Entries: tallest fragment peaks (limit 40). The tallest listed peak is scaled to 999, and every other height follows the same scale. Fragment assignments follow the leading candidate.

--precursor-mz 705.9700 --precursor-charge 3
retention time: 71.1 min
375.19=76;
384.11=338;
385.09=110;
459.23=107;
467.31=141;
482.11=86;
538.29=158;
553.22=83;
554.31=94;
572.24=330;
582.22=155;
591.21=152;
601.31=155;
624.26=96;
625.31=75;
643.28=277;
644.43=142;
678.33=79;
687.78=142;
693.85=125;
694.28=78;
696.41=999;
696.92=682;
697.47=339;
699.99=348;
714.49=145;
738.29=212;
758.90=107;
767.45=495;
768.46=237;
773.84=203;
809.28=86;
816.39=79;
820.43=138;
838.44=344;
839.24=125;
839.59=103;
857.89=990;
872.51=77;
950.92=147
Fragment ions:
* 467.31 = y3+ +C[Carbamidomethyl]C[Carbamidomethyl]K
* 582.22 = y4+ +D
* 738.29 = y13++
* 773.84 = y14++ +A
* 809.28 = y15++ +A
* 857.89 = y16++ +P
* 950.92 = y18++ +AD
* 384.11 = b4-H2O+
* 553.22 = b6-NH3+
* 758.90 = b16-H2O++
* 816.39 = b17-H2O++
* 624.26 = b7-NH3+ or y10++
* 699.99 = p-H2O+++
* 385.09 = b4-H2O+ iso1
Sequence: QSADPAAASALDHAIDDC[Carbamidomethyl]C[Carbamidomethyl]K
Certainty: 0.90
PTMs: carbamidomethylation on C18 and carbamidomethylation on C19
Theoretical neutral mass: 2114.8997 Da
Error: -5.5 ppm
Intensity explained: 35%
Backbone bonds with an ion: 7 of 19
Precursor neutral mass: 2114.888 Da
Order not fixed by the main ion series: Q1-S2, A3-D4, A8-D16, C18-K20

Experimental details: The sample analysed here came from Prymnesium parvum. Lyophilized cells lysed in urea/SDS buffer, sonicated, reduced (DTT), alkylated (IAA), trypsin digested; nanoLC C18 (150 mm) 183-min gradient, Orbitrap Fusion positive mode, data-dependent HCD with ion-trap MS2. Recorded for this sample: strain: 12B1; material: lyophilized cell pellet; extract: tryptic peptides (urea/SDS lysate). Proteins were proteolysed with trypsin. Mass spectrometer: Orbitrap Fusion. Fragmentation method: CID. Low-resolution MS/MS; allow 0.5 m/z on fragment masses.